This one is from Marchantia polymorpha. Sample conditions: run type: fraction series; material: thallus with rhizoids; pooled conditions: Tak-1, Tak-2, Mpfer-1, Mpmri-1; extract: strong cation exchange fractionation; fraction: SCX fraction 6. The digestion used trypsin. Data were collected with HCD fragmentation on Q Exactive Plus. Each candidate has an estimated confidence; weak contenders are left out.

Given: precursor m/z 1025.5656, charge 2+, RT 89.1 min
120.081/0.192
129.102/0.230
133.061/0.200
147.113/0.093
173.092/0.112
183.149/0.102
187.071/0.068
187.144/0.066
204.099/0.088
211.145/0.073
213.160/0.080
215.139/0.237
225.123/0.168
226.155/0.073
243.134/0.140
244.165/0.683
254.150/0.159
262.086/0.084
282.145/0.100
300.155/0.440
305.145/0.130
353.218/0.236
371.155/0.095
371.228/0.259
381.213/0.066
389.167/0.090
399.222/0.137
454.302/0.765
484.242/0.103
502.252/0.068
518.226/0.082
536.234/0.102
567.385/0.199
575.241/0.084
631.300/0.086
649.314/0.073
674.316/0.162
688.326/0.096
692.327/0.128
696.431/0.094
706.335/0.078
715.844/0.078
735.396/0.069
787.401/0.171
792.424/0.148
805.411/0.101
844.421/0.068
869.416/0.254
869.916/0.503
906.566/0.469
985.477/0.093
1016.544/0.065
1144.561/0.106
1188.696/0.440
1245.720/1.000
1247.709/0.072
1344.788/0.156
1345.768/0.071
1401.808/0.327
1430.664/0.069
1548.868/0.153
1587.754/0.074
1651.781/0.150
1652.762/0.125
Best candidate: ITGTEFGVGPGQPIEIPLPK (0.99)
Formula: C95H152N22O28; Error: +1.0 ppm; Share of listed intensity explained: 60%; Backbone bonds with an ion: 12 of 19; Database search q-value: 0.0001; Precursor neutral mass: 2049.117 Da; Order not shown by the fragments: I1-T2, G3-E5, P10-Q12, P13-I14, P17-L18
Fragment assignments:
1245.720 → y12
454.302 → y4
244.165 → y2
906.566 → y8
1188.696 → y11
1401.808 → y14
215.139 → b2
129.102 → y1-H2O
567.385 → y5
120.081 → Imm-F
787.401 → b8-H2O
225.123 → internal-IE-H2O
254.150 → b3-H2O
1344.788 → y13
1548.868 → y15
243.134 → internal-IE
1144.561 → b12
484.242 → b5-H2O
183.149 → internal-PI-CO
805.411 → b8
688.326 → b7-H2O
696.431 → y6
147.113 → y1
389.167 → internal-TGTE
706.335 → b7
211.145 → internal-PI
649.314 → b6
226.155 → y2-H2O
844.421 → b9-H2O
502.252 → b5
187.144 → a2